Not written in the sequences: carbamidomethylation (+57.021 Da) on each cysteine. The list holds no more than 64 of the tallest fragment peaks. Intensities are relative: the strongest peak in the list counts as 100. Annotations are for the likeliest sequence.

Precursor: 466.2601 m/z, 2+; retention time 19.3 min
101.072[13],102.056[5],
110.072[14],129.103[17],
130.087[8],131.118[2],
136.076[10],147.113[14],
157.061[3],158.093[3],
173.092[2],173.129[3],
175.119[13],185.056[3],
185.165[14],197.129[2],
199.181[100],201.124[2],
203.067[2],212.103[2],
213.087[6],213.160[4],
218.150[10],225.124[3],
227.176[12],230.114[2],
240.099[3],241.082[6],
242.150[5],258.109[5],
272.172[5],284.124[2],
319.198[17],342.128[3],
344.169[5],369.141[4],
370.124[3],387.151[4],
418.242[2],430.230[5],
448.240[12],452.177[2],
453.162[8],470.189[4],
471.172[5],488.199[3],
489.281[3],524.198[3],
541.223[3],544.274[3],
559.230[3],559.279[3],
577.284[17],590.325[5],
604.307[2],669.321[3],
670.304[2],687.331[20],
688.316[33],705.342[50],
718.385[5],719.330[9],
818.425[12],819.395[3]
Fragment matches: 101.07 [Imm-Q] | 102.06 [Imm-E] | 129.10 [y1-H2O] | 130.09 [y1-NH3] | 147.11 [y1] | 173.09 [internal-TA] | 199.18 [a2] | 201.12 [y2-NH3] | 218.15 [y2] | 227.18 [b2] | 230.11 [internal-QE-CO] | 240.10 [internal-QE-H2O] | 242.15 [internal-IQ] | 258.11 [internal-QE] | 319.20 [y3] | 344.17 [y6-H2O^2] | 369.14 [internal-QEE-H2O] | 387.15 [internal-QEE] | 430.23 [y4-H2O] | 448.24 [y4] | 488.20 [internal-QEET] | 559.28 [y5-H2O] | 577.28 [y5] | 687.33 [y6-H2O] | 688.32 [y6-NH3] | 705.34 [y6] | 818.43 [y7]
Sequence: LIQEETAK
Confidence in the match: confident
Mods: none
Theoretical neutral mass: 930.5022 Da
Precursor mass error: +3.7 ppm
Cleavages seen: 7 of 7
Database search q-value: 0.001

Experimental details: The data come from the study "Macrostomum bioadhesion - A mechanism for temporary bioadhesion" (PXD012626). The sample is from Macrostomum lignano. Recorded for this sample: strain: DV1; material: tail tissue; extract: deglycosylated. The peptides come from proteins digested with trypsin. The measurements used Q Exactive as the mass spectrometer and HCD for fragmentation.